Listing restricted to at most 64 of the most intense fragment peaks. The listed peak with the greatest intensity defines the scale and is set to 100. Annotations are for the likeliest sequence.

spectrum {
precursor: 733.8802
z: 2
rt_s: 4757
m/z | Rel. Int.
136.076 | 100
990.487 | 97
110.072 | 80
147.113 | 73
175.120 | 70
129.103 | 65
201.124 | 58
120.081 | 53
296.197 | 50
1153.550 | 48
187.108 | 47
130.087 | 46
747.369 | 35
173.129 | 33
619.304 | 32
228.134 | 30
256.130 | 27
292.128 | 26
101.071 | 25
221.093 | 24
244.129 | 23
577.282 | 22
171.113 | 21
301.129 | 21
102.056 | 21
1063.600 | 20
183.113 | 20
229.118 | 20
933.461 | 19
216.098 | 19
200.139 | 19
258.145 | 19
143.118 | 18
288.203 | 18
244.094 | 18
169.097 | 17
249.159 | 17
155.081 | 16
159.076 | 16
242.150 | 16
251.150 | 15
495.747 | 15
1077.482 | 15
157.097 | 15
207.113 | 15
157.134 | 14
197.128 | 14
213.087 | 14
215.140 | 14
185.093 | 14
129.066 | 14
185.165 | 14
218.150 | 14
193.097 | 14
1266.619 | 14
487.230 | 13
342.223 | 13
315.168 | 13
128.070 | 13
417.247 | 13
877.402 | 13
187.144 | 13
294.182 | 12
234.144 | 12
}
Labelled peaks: y1 +R at 175.120 | y2 +L at 288.203 | y3 +E at 417.247 | y5 +SD at 619.304 | y6 +Q at 747.369 | y7 +K(+58.01) at 933.461 | y8 +G at 990.487 | y8^2 at 495.747 | y9 +Y at 1153.550 | y9^2 at 577.282 | b2 +LS at 201.124 | y8-17^2 at 487.230 | b2-18 at 183.113 | b3-18 at 296.197 | a2 at 173.129 | imm. Q at 101.071 | imm. E at 102.056 | imm. Y at 136.076
Rank 1: LSLYGK(+58.01)QSDELR
Chance of being right: 75%

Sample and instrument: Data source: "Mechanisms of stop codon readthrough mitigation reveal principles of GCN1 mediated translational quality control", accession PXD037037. Species in the dataset: Caenorhabditis elegans and Homo sapiens. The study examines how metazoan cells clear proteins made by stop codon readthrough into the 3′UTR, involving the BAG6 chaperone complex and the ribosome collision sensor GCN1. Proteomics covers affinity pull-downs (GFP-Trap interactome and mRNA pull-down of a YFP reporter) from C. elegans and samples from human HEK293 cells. Digestion was done with trypsin. The instrument in this experiment was Q Exactive HF; ions were fragmented by HCD.